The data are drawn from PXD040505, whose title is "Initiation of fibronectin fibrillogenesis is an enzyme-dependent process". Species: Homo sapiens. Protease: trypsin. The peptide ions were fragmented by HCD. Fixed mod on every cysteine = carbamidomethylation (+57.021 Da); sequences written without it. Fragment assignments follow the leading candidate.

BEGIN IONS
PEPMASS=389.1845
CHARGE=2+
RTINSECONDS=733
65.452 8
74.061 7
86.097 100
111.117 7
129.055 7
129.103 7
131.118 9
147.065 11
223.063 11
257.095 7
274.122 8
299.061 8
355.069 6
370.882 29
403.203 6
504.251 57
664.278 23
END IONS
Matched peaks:
T immonium: 74.061
L/I immonium: 86.097
b2: 274.122
y4: 403.203
y5: 504.251
y6: 664.278
Matches:
  ICTGNGR, probability 95%
Modified residues: only the fixed ones
Chemical formula: C29H52N12O11S
Calculated mass: 776.3599 Da
Share of listed intensity explained: 64%
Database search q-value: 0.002
Protein: Fibronectin (FN1, P02751)
Location: 259-265
Taxon: Homo sapiens
Neutral mass: 776.354 Da
Termini: one end was not made by the enzyme
Order taken from the database: G4-R7